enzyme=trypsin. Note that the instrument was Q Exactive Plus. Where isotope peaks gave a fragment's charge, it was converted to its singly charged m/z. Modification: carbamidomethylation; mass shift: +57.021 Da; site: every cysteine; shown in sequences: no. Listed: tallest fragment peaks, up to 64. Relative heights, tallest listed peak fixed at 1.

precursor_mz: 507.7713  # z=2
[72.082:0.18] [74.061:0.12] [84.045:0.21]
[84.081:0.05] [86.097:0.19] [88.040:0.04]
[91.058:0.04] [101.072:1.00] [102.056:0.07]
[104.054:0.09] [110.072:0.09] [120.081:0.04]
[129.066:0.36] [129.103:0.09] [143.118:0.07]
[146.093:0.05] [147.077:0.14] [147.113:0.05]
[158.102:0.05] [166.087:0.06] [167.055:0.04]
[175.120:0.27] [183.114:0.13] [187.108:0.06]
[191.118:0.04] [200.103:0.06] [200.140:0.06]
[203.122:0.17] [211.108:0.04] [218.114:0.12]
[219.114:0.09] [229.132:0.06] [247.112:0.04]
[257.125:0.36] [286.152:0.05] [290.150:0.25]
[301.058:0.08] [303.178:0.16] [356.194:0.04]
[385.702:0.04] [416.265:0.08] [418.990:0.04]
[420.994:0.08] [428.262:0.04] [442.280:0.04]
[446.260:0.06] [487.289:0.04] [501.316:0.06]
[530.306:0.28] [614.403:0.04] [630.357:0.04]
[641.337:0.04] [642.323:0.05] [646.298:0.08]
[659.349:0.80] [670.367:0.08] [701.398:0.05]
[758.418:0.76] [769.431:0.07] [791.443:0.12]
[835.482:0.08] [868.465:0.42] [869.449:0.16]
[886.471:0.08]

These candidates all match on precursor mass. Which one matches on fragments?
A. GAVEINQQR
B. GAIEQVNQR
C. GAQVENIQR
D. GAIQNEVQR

Final answer: C, GAQVENIQR. Matches (b and y ions) = 4 for A, 4 for B, 10 for C and 4 for D.

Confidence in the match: very strong
Explained peaks:
V immonium: 72.08
E-H2O immonium: 84.05
L/I immonium: 86.10
a2: 101.07
E immonium: 102.06
b2: 129.07
y1: 175.12
internal AQ: 200.10
a3: 229.13
b3: 257.13
y2-NH3: 286.15
y2: 303.18
b4: 356.19
y3: 416.27
y4: 530.31
y5-H2O: 641.34
y5-NH3: 642.32
y5: 659.35
y6: 758.42
y7-H2O: 868.47
y7-NH3: 869.45
y7: 886.47